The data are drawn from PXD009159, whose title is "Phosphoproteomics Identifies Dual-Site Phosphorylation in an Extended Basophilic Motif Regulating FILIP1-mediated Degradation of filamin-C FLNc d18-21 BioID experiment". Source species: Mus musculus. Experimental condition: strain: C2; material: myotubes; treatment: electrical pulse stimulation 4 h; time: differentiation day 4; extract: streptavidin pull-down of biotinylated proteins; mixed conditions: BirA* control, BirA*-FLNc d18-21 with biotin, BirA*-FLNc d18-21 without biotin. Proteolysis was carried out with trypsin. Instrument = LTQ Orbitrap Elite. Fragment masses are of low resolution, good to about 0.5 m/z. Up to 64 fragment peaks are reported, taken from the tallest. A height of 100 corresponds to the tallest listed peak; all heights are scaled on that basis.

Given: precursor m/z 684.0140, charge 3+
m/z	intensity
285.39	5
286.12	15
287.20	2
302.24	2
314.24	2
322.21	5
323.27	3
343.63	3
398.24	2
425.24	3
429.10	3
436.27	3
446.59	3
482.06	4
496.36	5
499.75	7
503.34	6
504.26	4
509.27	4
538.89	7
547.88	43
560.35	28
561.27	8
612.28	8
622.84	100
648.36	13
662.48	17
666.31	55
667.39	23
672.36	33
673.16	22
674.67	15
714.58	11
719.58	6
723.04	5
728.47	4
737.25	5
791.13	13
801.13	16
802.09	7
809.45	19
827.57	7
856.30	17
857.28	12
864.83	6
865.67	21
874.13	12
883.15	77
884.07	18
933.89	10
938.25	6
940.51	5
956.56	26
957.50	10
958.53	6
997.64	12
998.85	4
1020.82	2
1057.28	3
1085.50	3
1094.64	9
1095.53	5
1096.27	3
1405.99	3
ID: ALHQYTLEPSEK[+8.0142]PFDMK[+8.0142] (confident)
Chemical formula: C80[13C]12H140N18[15N]4O28S
Theoretical neutral mass: 2049.0212 Da
Mass error: -0.5 ppm
Share of listed intensity explained: 49%
Bonds covered: 9 of 16
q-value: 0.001
Organism: Mus musculus
Measured neutral mass: 2049.020 Da
Residues the ladder does not order: A1-L2, S10-D15, M16-K17
Assigned peaks:
286.12  y2
997.64  y8
1094.64  y9
547.88  y9++
612.28  y10++
719.58  y12++
801.13  y13++
933.89  y15++
622.84  y15+++
322.21  b3
714.58  b6
827.57  b7
956.56  b8
883.15  b15++
538.89  y9-H2O++
809.45  b7-H2O
874.13  b15-H2O++
957.50  b8 M+1
1095.53  y9 M+1